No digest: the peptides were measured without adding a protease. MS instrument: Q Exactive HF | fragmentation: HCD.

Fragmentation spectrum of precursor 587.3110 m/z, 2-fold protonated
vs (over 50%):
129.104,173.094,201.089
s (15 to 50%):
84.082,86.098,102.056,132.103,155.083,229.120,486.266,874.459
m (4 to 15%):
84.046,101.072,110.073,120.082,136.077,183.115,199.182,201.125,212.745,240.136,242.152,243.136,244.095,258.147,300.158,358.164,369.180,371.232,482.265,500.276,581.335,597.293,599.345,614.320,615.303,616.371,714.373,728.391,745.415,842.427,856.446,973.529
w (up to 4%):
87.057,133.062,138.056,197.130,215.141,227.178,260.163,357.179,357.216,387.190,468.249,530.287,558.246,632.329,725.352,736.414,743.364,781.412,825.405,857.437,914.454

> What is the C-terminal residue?
Leucine or isoleucine (L/I).

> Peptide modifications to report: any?
No reportable modification.

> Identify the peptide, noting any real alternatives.
AEVEEKIDQL [very strong, 99%]

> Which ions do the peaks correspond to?
y1 +L = 132.103, y2 +Q = 260.163, y5 +KID = 616.371, y6 +E = 745.415, y7 +E = 874.459, y8 +V = 973.529, b2 +AE = 201.089, b3 +V = 300.158, b5 +EE = 558.246, b8 +KID = 914.454, y2-H2O = 242.152, y2-NH3 = 243.136, y3-H2O = 357.179, y3-NH3 = 358.164, y5-NH3 = 599.345, y6-NH3 = 728.391, y7-H2O = 856.446, y7-NH3 = 857.437, b7-H2O = 781.412, a2 = 173.094, internal EV-CO = 201.125, internal EV = 229.120, internal EK-H2O = 240.136, internal DQ = 244.095, internal EK = 258.147, internal KID = 357.216, internal EEK-H2O = 369.180, internal EKI = 371.232, internal EEK = 387.190, internal VEEK = 486.266, internal EEKI = 500.276, imm E-H2O = 84.046, imm K-NH3 = 84.082, imm L/I = 86.098, imm Q = 101.072, imm E = 102.056

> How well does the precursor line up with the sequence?
theoretical_mz=587.3035; error=+12.7 ppm.

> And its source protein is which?
Sorting nexin-2 (SNX2, O60749), residues 368 to 377.